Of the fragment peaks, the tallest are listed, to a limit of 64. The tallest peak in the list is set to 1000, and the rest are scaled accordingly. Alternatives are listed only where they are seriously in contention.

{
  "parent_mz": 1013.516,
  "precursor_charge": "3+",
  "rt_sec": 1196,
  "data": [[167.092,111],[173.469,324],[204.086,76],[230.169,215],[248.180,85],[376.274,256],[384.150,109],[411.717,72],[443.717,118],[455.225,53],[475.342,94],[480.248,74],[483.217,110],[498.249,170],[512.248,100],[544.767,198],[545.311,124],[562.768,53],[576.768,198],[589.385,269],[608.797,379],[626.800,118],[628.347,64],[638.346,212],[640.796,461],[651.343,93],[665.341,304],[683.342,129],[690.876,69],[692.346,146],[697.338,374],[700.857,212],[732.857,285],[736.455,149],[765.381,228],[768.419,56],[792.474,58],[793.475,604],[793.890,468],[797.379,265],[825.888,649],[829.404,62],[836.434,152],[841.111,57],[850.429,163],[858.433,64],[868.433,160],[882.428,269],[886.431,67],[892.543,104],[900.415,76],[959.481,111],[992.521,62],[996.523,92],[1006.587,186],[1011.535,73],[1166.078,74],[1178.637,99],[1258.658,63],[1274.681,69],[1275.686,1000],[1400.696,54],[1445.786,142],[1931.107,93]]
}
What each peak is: y1 +K(+229.16) 376.27, y2 +V 475.34, y3 +N 589.39, y4 +F 736.46, y5 +G 793.48, y6 +V 892.54, y7 +N 1006.59, y9 +GD 1178.64, y10 +P 1275.69, y10^2 638.35, y12 +GL 1445.79, b3 +(+229.16)-SVE 545.31, b4 +M(+15.99) 692.35, b5 +H(+57.02) 886.43, b5^2 443.72, b6^2 +H 512.25, b7^2 +E 576.77, b8^2 +Q 640.80, b9^2 +L 697.34, b10^2 +A 732.86, b11^2 +E 797.38, b12^2 +G 825.89, b13^2 +L 882.43, y10-NH3 1258.66, b4-CH4SO 628.35, b6-CH4SO 959.48, a5 858.43, int. PGDN 384.15, int. PGDNV 483.22, whole tag 230.17
Possible peptides:
  (+229.16)-SVEM(+15.99)H(+57.02)HEQLAEGLPGDNVGFNVK(+229.16)	70%
  (+229.16)-SVEM(+15.99)HH(+57.02)EQLAEGLPGDNVGFNVK(+229.16)	20%
The fragments leave the site open.
From protein: Elongation factor 1-alpha (CTHT_0012210, G0S136); Neutral mass: 3037.526 Da

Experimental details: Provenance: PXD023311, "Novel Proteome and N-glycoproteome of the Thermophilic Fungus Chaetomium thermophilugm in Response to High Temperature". The sample was obtained from Thermochaetoides thermophila. Experimental condition: strain: CGMCC 3.17990; material: mycelium; medium: CCM medium; time: 3 days growth; temperature: 30, 50 and 55 °C mixed in one TMT set; fraction: 11. The protease here was trypsin. The peptide ions were fragmented by HCD; the mass spectrometer was Q Exactive Plus.